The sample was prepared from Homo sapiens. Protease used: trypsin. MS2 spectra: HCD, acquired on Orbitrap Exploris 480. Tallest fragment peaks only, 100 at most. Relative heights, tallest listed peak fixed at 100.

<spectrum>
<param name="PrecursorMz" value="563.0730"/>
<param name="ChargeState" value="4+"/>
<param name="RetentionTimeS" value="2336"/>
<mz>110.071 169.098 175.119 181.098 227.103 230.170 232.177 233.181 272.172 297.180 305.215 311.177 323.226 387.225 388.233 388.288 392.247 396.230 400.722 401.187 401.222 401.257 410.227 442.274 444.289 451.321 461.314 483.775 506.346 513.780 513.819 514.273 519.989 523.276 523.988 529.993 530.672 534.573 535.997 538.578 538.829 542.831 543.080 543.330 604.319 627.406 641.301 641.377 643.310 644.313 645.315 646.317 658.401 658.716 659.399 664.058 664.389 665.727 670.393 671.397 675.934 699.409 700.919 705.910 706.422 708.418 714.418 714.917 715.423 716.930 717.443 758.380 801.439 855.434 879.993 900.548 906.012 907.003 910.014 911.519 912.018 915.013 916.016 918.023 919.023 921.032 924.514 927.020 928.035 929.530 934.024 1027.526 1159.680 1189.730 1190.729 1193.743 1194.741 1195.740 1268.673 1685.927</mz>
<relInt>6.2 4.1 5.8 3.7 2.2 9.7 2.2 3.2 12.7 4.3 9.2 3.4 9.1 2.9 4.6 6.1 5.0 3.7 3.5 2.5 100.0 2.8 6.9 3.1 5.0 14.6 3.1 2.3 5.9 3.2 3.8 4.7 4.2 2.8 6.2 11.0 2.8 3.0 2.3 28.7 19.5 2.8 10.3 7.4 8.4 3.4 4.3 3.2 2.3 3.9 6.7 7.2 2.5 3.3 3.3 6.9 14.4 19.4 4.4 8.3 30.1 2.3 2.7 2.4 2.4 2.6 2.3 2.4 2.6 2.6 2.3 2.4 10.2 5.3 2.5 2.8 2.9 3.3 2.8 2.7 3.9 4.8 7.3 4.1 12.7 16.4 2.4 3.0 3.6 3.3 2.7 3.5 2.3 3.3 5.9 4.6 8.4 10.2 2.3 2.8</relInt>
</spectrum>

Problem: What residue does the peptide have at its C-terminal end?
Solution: Lysine, K.

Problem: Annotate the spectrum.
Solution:
451.321 y1 +K[+304.2071]
506.346 y3^2 +QK[+304.2071]
627.406 y5^2 +EI
675.934 y6^2 +P
461.314 b1 +[+304.2071]-R
311.177 b2^2 +C[+57.0215]
604.319 b2-NH3
801.439 b4-H3PO4
401.222 b4-H3PO4^2
1027.526 b6-H3PO4
514.273 b6-H3PO4^2
1268.673 b8-H3PO4
538.578 p-H3PO4^4
900.548 int(PEIQK[+304.2071])
305.215 tag ion
538.829 p-H3PO4^4+i

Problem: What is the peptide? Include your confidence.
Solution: [+304.2071]-RC[+57.0215]PT[+79.9663]PEIQK[+304.2071]K[+304.2071] (prob. 99%)

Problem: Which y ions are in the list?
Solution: y1, y3, y5 and y6.

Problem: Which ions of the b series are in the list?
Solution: b1 and b2.

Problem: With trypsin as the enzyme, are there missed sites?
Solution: Cleavage was missed after R1 and K9, for a total of 2.